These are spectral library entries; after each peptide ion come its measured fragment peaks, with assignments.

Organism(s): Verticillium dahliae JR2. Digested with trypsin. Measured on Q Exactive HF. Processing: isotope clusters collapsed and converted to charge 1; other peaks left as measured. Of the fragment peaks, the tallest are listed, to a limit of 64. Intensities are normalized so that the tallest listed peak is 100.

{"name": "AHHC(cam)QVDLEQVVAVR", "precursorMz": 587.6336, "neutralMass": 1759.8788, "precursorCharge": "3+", "peakList": [[127.087,28],[129.103,38],[133.043,3,"immonium C(cam)"],[136.076,7],[141.103,3],[169.133,3],[171.112,2],[175.119,14,"y1"],[186.124,6],[197.129,10],[199.108,2],[200.140,6],[201.124,7],[214.119,3],[215.139,10],[218.096,3],[240.134,17],[243.135,3],[246.091,20],[255.144,3],[258.144,3],[262.112,3],[303.633,3],[317.630,7,"b5(2+)"],[327.206,3],[328.151,6,"b3-H2O"],[328.194,3,"y3-NH3"],[343.208,25],[345.223,13,"y3"],[346.162,6,"b3"],[359.193,3],[375.135,12],[444.293,32,"y4"],[456.848,3],[458.237,11],[488.219,3],[499.229,3],[527.231,3],[543.363,26,"y5"],[546.240,3],[571.320,6],[609.772,3,"b10(2+)"],[634.249,6,"b5"],[640.244,3],[654.373,9],[671.420,26,"y6"],[705.327,8,"a6"],[733.320,10,"b6"],[755.406,3],[800.464,13,"y7"],[819.310,5],[848.348,54,"b7"],[852.272,2],[852.458,100],[913.551,3,"y8"],[933.436,4,"a8"],[961.425,11,"b8"],[980.551,16],[1028.567,6,"y9"],[1089.474,8],[1210.639,13],[1323.730,16],[1572.855,3],[1573.307,3]]}
Estimated confidence: 99%

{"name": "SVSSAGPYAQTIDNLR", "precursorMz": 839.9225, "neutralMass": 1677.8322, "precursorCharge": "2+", "peakList": [[120.081,3],[127.087,5,"internal GP-CO"],[129.102,3],[136.076,4,"immonium Y"],[147.113,3],[155.081,6,"internal GP"],[157.061,5],[159.113,35,"a2"],[175.119,9,"y1"],[185.129,3],[187.108,28,"b2"],[200.103,2,"internal AQ"],[213.123,5],[223.025,2],[226.118,4,"internal AGP"],[228.098,10],[230.077,6,"internal DN"],[233.129,10,"internal PY-CO"],[240.134,3],[256.131,7,"b3-H2O"],[261.123,5,"internal PY"],[274.140,8,"b3"],[285.119,4],[288.203,4,"y2"],[297.119,4],[303.131,5,"internal SSAG"],[315.129,5],[318.145,8,"internal GPY"],[325.151,11],[327.166,4],[332.163,4,"internal PYA"],[343.161,10,"b4-H2O"],[354.140,4],[361.188,5],[372.152,3],[377.145,5],[378.180,3],[386.202,3],[389.180,4,"internal AGPY"],[396.187,10],[402.246,24,"y3"],[414.197,11,"b5-H2O"],[453.210,4],[460.219,5,"internal PYAQ"],[471.221,7,"b6-H2O"],[476.213,3],[517.275,20,"y4"],[630.359,12,"y5"],[731.407,32,"y6"],[779.371,3],[842.439,11,"y7-NH3"],[859.465,28,"y7"],[892.458,5],[930.501,40,"y8"],[1093.566,14,"y9"],[1109.492,4],[1190.617,100,"y10"],[1230.602,4],[1247.638,99,"y11"],[1318.677,14,"y12"],[1405.622,8],[1405.698,9,"y13"],[1411.625,5],[1492.737,16,"y14"]]}
Estimated confidence: 99%